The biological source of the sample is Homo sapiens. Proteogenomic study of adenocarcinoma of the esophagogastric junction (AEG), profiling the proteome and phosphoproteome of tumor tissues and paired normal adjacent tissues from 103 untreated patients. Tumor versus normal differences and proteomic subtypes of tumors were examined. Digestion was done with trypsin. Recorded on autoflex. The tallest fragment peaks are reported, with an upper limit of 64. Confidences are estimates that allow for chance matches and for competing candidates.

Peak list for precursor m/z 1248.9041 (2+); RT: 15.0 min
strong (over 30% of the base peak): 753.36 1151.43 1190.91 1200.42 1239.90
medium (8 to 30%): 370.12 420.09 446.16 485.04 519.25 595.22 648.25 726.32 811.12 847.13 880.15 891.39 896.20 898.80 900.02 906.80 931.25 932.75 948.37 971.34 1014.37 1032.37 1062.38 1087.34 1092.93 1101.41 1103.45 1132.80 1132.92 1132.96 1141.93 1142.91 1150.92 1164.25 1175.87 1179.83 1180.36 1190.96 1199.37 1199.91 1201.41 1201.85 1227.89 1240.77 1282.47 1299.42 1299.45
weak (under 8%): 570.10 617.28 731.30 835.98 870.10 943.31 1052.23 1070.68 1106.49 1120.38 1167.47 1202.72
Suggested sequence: EEEAAGGEEES[Phospho]PDS[Phospho]S[Phospho]PHGEASR
Probability correct: 50%
Lower-ranked matches: other (confidence 50%)
Neutral mass: 2495.794 Da
Annotated peaks:
370.12 → b3-H2O
519.25 → y5
753.36 → y7
906.80 → y16-H3PO4++
1087.34 → y9
1175.87 → y21-NH3++
1180.36 → b11-H2O
1199.91 → prec-H3PO4++
1239.90 → prec-H2O++
1299.45 → y11